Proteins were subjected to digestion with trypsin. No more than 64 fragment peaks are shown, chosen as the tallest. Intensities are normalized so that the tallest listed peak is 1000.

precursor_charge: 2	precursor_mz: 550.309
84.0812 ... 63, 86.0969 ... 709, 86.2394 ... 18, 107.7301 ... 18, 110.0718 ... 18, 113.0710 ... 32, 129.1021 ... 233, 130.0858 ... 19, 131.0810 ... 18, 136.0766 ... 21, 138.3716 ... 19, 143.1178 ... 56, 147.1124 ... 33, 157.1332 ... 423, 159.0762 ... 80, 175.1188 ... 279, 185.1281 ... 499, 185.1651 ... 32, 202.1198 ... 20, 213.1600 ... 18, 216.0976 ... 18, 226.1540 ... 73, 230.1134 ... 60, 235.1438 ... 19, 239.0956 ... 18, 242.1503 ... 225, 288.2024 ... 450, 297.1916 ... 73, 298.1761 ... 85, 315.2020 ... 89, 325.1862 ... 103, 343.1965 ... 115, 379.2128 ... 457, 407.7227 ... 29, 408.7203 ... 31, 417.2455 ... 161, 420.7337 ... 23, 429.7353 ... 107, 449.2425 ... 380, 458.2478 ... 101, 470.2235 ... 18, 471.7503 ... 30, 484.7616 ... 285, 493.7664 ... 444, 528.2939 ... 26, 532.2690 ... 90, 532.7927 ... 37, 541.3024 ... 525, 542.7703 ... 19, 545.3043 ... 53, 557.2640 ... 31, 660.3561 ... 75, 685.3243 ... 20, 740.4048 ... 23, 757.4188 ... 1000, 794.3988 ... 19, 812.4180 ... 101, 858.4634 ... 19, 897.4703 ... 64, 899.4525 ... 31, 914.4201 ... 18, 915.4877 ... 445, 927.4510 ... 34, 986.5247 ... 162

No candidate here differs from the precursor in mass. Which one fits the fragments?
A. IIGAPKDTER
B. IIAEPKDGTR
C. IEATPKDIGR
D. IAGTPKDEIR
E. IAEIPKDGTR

D, i.e. IAGTPKDEIR. How many b and y ions match? 4 for A, 3 for B, 4 for C, 16 for D and 6 for E.

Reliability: very strong
Peak identities: y1 +R = 175.1188, y2 +I = 288.2024, y3 +E = 417.2455, y4 +D = 532.2690, y6 +PK = 757.4188, y6 2+ = 379.2128, y7 +T = 858.4634, y7 2+ = 429.7353, y8 +G = 915.4877, y8 2+ = 458.2478, y9 +A = 986.5247, y9 2+ = 493.7664, b2 +IA = 185.1281, b3 +G = 242.1503, b4 +T = 343.1965, b8 = 812.4180, y7-H2O 2+ = 420.7337, y8-H2O = 897.4703, y8-H2O 2+ = 449.2425, y9-H2O 2+ = 484.7616, b4-H2O = 325.1862, b8-H2O = 794.3988, a2 = 157.1332, a4 = 315.2020, parent-H2O 2+ = 541.3024, internal GT-CO = 131.0810, internal GT = 159.0762, internal PK = 226.1540, internal AGT = 230.1134, internal PKDE = 470.2235, imm(K-NH3) = 84.0812, imm(L/I) = 86.0969